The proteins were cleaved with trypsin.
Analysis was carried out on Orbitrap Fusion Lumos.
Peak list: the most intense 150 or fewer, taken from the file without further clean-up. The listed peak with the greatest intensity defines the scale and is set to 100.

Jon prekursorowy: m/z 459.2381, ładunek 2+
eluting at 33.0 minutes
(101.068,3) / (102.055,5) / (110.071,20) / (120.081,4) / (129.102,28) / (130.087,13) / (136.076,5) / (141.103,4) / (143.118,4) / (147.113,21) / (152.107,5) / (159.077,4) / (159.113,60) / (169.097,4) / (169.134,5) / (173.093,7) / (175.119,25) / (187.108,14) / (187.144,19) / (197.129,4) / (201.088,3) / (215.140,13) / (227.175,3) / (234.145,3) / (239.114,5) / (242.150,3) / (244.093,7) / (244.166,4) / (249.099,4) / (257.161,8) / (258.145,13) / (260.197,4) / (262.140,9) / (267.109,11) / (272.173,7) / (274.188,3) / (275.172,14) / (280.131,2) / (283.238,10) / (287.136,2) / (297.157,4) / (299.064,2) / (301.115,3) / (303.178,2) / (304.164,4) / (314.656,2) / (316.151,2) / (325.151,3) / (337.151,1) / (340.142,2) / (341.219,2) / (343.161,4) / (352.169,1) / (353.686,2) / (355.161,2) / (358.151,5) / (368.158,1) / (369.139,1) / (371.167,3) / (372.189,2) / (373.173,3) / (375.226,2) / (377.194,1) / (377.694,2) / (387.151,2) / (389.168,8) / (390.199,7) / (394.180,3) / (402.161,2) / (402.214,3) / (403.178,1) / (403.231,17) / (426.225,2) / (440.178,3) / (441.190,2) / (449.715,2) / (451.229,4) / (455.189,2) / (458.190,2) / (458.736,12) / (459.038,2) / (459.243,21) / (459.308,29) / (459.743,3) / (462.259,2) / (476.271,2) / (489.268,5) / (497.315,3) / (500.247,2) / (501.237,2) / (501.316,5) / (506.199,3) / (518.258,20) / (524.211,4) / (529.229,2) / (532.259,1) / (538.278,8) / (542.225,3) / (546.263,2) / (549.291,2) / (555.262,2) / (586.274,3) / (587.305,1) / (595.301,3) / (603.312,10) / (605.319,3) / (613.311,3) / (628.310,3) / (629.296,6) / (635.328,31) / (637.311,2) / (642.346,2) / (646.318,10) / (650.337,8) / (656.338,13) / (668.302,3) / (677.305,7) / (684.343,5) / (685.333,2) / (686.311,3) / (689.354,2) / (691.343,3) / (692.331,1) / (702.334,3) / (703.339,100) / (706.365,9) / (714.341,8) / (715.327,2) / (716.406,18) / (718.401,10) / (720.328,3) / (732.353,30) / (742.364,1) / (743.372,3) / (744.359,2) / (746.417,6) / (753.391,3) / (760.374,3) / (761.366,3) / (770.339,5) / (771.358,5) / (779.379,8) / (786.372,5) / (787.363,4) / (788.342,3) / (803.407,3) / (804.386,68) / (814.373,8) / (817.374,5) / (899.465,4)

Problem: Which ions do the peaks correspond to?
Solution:
102.055: immonium E
175.119: y(1)
187.144: a(2)
197.129: b(2)-H2O
215.140: b(2)
244.166: a(3)
287.136: y(2)-NH3
301.115: GQD internal
304.164: y(2)
314.656: y(5)-H2O++
343.161: QDV internal
352.169: y(6)++
394.180: y(7)-NH3++
402.161: TGQD internal
403.231: y(3)
459.243: parent++
459.743: parent++ isotope
500.247: y(4)-H2O
501.237: y(4)-NH3
518.258: y(4)
628.310: y(5)-H2O
629.296: y(5)-NH3
646.318: y(5)
685.333: y(6)-H2O
686.311: y(6)-NH3
703.339: y(6)
786.372: y(7)-H2O
787.363: y(7)-NH3
804.386: y(7)

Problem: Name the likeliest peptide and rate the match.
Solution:
1) LTGQDVER, 0.99

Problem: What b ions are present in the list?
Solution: b2.

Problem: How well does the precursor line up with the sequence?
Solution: Taking 459.2380 as the calculated m/z, the error equals +0.3 ppm.

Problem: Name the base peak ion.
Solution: m/z 703.339 is labelled y(6), which refers to the last 6 residues (GQDVER), charge 1+.